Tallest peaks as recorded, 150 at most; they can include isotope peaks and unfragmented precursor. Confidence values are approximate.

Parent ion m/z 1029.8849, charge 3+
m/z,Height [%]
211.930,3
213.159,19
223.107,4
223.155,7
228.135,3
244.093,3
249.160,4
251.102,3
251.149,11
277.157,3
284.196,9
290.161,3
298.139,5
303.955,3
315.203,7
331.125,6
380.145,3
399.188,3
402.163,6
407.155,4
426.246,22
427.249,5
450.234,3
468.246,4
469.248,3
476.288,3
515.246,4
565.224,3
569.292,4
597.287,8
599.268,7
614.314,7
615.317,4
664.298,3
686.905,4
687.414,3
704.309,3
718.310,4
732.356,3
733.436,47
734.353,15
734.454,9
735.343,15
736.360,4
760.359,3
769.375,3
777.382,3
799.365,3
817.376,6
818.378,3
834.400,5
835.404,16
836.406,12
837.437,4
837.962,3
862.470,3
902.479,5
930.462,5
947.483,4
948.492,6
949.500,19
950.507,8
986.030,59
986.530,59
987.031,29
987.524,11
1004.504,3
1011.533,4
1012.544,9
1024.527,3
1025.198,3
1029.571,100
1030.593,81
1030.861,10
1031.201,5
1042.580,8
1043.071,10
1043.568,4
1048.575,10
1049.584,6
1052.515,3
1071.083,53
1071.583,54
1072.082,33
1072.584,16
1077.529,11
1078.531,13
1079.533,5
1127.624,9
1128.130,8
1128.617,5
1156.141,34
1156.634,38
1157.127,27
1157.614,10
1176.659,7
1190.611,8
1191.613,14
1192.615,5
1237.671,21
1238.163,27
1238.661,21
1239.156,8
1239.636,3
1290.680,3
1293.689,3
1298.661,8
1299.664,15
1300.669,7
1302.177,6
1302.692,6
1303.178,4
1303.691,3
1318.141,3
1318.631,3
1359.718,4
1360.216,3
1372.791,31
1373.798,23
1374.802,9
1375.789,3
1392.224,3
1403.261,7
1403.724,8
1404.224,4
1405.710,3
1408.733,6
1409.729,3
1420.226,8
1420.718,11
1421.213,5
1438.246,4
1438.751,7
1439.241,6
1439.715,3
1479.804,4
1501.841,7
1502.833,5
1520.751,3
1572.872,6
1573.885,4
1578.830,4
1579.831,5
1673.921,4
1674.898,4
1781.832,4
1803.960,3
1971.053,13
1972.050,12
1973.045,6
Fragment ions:
| m/z | ion |
|---|---|
| 986.03 | y19²⁺ |
| 986.53 | y19²⁺ M+1 |
| 1071.58 | y21²⁺ M+1 |
| 1071.08 | y21²⁺ |
| 733.44 | y7 |
| 1156.63 | y23²⁺ M+1 |
| 1156.14 | y23²⁺ |
| 1072.08 | y21²⁺ M+2 |
| 1372.79 | y13 |
| 987.03 | y19²⁺ M+2 |
| 1157.13 | y23²⁺ M+2 |
| 1238.16 | y24²⁺ M+1 |
| 1373.80 | y13 M+1 |
| 426.25 | y4 |
| 1237.67 | y24²⁺ |
| 1238.66 | y24²⁺ M+2 |
| 213.16 | b2 |
| 949.50 | y9 |
| 1072.58 | y21²⁺ M+3 |
| 1971.05 | y19 |
| 1972.05 | y19 M+1 |
| 1420.72 | b28-NH3²⁺ M+1 |
| 1048.58 | y10 |
| 1374.80 | y13 M+2 |
| 284.20 | b3 |
| 1127.62 | y22²⁺ |
| 1239.16 | y24²⁺ M+3 |
| 597.29 | b6-NH3 |
| 950.51 | y9 M+1 |
| 1420.23 | b28-NH3²⁺ |
| 1128.13 | y22²⁺ M+1 |
| 1042.58 | y20²⁺ |
| 614.31 | b6 |
| 599.27 | internal PAETAE |
| 1438.75 | y28²⁺ M+1 |
| 1501.84 | y14 |
| 315.20 | internal KVS |
| 1176.66 | y11 |
| 1973.05 | y19 M+2 |
| 817.38 | b8-NH3 |
| 1302.18 | y25²⁺ |
| 402.16 | internal ASNE |
| 1439.24 | y28²⁺ M+2 |
| 331.13 | internal SNE |
| 1572.87 | y15 |
| 1049.58 | y10 M+1 |
| 834.40 | b8 |
| 1502.83 | y14 M+1 |
| 298.14 | internal PAE |
| 1421.21 | b28-NH3²⁺ M+2 |
| 427.25 | y4 M+1 |
| 930.46 | b9-NH3 |
| 1673.92 | y16 |
| 468.25 | b5-NH3 |
| 1438.25 | y28²⁺ |
| 947.48 | b9 |
| 1011.53 | b20-H2O²⁺ |
| 686.91 | y13²⁺ |
| 407.16 | internal NEY |
| 615.32 | b6 M+1 |
| 1573.89 | y15 M+1 |
| 244.09 | internal NE |
| 228.14 | internal GIG |
| 760.36 | b7-NH3 |
| 1293.69 | y25-NH3²⁺ |
| 862.47 | y8 |
| 399.19 | internal PAET |
| 1004.50 | b10 |
| 818.38 | b8-NH3 M+1 |
| 469.25 | b5-NH3 M+1 |
| 777.38 | b7 |
Rank 1: VLASNEYGIGLPAETAEPVKVSEPPLPPGR (secure)
Modifications: none; Chemical formula: C139H223N35O44; Precursor error: +1.3 ppm; Matched intensity: 61%; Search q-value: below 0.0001; Species: Mus musculus

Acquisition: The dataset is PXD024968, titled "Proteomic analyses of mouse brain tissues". Sample species: Mus musculus. The study examines brain proteome changes in a creatine transporter (Slc6a8) knockout mouse model of creatine transporter deficiency and the effect of intranasal dodecyl creatine ester treatment. Label-free proteomics was done on cortex, hippocampus, cerebellum, brain stem and muscle from wild-type, vehicle-treated knockout and treated knockout mice (8 per group). This run set holds vehicle-treated knockout and wild-type mice. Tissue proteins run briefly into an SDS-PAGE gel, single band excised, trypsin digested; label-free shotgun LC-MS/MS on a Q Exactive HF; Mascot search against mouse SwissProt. Digestion of the proteins employed trypsin. Fragmentation by HCD; spectra measured on Q Exactive HF.